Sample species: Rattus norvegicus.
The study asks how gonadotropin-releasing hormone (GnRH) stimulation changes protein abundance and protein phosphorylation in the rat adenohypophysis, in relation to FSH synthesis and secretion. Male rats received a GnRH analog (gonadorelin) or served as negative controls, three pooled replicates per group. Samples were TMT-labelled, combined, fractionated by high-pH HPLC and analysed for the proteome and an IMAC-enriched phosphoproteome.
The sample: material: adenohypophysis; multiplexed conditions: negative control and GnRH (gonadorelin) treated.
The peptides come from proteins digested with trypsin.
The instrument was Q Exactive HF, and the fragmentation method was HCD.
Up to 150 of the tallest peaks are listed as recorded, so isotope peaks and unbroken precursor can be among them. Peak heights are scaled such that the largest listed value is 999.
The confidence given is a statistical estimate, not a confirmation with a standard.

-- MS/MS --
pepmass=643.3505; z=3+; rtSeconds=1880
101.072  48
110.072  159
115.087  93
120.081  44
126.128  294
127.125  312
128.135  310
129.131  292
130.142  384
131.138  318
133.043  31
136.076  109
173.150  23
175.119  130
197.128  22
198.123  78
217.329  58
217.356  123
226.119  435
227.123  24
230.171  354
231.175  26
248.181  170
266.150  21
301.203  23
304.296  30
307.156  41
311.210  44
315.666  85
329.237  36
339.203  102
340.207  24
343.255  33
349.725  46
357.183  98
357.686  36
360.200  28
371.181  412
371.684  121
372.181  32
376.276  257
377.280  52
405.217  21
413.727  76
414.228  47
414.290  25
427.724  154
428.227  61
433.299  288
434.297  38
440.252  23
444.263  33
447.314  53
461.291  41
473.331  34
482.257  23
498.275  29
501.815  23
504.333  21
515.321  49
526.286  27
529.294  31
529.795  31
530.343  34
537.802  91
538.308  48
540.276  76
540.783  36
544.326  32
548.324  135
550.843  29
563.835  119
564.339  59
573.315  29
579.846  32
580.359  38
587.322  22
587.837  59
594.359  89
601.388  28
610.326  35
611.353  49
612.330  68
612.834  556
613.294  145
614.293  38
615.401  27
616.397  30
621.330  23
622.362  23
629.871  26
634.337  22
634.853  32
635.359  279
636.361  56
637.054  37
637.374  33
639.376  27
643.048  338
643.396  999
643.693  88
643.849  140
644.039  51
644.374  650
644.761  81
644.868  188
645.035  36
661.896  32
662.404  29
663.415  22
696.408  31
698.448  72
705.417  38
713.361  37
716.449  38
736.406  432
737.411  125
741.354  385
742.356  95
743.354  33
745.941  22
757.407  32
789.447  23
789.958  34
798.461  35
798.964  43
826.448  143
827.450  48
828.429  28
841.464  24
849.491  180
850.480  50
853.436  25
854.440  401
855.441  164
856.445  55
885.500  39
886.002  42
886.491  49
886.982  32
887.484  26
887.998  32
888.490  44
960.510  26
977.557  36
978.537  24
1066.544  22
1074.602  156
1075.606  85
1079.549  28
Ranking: {"(tmt)-MHN(deam)QIPQITSDGK(tmt)": "98%"}
Mods: a TMT 6/10/11-plex tag on the N-terminus, deamidation on N3 and a TMT 6/10/11-plex tag on K13 | Theoretical neutral mass: 1927.0239 Da | Mass error: +3.0 ppm | Share of listed intensity explained: 54% | Bond coverage: 11 of 12 | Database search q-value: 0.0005 | Source protein: ATP-dependent RNA helicase DDX1 (Ddx1, Q641Y8) | Protein positions: 387-399 | Taxon: Rattus norvegicus | Order taken from the database: M1-H2
Marked peaks: {"101.072": "imm(Q)", "110.072": "imm(H)", "126.128": "tag reporter", "127.125": "tag reporter", "128.135": "tag reporter", "129.131": "tag reporter", "130.142": "tag reporter", "131.138": "tag reporter", "198.123": "PQ-CO internal", "226.119": "PQ internal", "227.123": "PQ internal isotope", "230.171": "intact tag", "231.175": "intact tag isotope", "266.150": "y3-NH3++", "307.156": "b3++", "339.203": "QIP internal", "340.207": "QIP internal isotope", "360.200": "y5-NH3++", "371.181": "b4++", "371.684": "b4++ isotope", "376.276": "y1", "377.280": "y1 isotope", "427.724": "b5++", "428.227": "b5++ isotope", "433.299": "y2", "440.252": "PQIT internal", "498.275": "b2", "529.294": "y8-NH3++", "529.795": "y8-NH3++ isotope", "537.802": "y8++", "538.308": "y8++ isotope", "540.276": "b7++", "540.783": "b7++ isotope", "548.324": "y3", "613.294": "b3", "614.293": "b3 isotope", "635.359": "y4", "636.361": "y4 isotope", "713.361": "a4", "736.406": "y5", "737.411": "y5 isotope", "741.354": "b4", "742.356": "b4 isotope", "743.354": "b4 2nd isotope", "826.448": "a5", "827.450": "a5 isotope", "849.491": "y6", "854.440": "b5", "855.441": "b5 isotope", "856.445": "b5 2nd isotope", "960.510": "y7-NH3", "977.557": "y7", "1074.602": "y8", "1075.606": "y8 isotope", "1079.549": "b7"}